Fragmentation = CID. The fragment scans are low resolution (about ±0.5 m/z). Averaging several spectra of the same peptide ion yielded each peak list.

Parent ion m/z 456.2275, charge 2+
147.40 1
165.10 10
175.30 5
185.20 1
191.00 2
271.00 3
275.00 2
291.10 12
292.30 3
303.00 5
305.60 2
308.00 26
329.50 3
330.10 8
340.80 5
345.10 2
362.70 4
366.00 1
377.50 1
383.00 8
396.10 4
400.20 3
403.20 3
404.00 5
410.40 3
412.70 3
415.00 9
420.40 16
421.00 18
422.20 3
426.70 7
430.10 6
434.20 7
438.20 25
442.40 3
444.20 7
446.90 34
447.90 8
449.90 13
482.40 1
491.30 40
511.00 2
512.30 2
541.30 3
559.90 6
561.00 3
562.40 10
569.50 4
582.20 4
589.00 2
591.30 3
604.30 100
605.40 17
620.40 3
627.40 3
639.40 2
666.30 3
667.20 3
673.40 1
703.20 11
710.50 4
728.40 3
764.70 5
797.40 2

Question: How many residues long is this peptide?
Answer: The peptide has 7 residues.

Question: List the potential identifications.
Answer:
1. FC(cam)IAIC(cam)K [0.99]

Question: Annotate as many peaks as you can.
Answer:
ion	m/z
b2-NH3	291.10
b2	308.00
y3	420.40
b3	421.00
precursor-H2O 2+	446.90
y4	491.30
y5	604.30

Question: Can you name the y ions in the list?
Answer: y3, y4 and y5.

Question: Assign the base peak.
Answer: m/z: 604.30 | Ion: y5 | Description: the last 5 residues (IAICK), charge 1+

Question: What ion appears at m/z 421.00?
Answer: m/z 421.00 is identified as b3, representing the first 3 residues (FCI), charge 1+.